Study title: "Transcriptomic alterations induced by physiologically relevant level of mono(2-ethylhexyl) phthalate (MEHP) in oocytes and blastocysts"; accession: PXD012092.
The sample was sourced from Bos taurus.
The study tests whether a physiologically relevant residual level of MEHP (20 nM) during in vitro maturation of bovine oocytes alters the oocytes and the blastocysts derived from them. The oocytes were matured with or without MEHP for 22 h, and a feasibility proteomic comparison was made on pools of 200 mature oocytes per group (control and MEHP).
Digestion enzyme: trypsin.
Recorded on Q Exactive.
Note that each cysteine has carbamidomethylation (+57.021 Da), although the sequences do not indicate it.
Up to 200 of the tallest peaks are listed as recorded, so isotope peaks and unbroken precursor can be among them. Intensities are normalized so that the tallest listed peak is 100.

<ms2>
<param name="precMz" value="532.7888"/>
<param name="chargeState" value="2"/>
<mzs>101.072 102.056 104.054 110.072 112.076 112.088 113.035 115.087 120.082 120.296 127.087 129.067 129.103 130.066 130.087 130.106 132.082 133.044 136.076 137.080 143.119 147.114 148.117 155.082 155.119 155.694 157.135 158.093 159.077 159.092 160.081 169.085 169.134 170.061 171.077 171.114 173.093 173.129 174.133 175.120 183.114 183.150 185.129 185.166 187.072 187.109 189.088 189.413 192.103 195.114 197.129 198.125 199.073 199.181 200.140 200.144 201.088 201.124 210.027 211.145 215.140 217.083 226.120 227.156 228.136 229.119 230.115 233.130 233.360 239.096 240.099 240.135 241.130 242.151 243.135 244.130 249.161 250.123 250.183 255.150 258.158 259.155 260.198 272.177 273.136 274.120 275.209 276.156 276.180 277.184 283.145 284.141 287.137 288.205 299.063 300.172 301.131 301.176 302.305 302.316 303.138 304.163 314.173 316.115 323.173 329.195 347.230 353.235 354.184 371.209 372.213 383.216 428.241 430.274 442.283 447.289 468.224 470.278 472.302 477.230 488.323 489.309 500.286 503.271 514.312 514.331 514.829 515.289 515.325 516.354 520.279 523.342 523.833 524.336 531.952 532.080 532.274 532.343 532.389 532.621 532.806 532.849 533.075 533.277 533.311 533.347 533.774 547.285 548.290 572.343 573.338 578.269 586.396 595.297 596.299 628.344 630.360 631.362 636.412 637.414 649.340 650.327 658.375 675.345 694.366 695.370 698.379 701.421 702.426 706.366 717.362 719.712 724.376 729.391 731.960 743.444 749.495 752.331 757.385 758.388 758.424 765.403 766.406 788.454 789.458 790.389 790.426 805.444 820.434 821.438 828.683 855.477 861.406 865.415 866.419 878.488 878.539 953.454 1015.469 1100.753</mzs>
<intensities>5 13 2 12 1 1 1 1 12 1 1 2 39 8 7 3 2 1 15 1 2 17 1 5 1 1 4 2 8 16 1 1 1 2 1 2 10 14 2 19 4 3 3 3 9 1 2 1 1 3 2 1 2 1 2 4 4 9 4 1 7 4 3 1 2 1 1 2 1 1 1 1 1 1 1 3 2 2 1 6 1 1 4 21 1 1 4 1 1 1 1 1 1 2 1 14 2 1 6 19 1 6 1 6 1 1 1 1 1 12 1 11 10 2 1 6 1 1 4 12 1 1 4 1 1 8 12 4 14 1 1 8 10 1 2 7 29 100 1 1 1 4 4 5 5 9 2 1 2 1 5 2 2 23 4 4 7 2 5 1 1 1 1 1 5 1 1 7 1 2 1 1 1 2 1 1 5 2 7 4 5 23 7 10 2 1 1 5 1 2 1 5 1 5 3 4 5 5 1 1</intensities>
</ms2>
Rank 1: WLAVPDHAR
ID confidence: high, 99%
Competing matches: none close
PTMs: none | Backbone bonds with an ion: 6 of 8 | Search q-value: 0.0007 | Source protein: Enoyl-CoA delta isomerase 1, mitochondrial (DCI, Q2NL38)
Fragment ions: 110.072 [immonium H]; 112.088 [immonium R-NH3]; 158.093 [y1-NH3]; 159.092 [immonium W]; 175.120 [y1]; 272.177 [a2]; 300.172 [b2]; 301.176 [b2 iso1]; 371.209 [b3]; 372.213 [b3 iso1]; 383.216 [y3]; 442.283 [a4]; 470.278 [b4]; 578.269 [y5-NH3]; 595.297 [y5]; 596.299 [y5 iso1]; 694.366 [y6]; 695.370 [y6 iso1]; 765.403 [y7]; 766.406 [y7 iso1]; 878.488 [y8]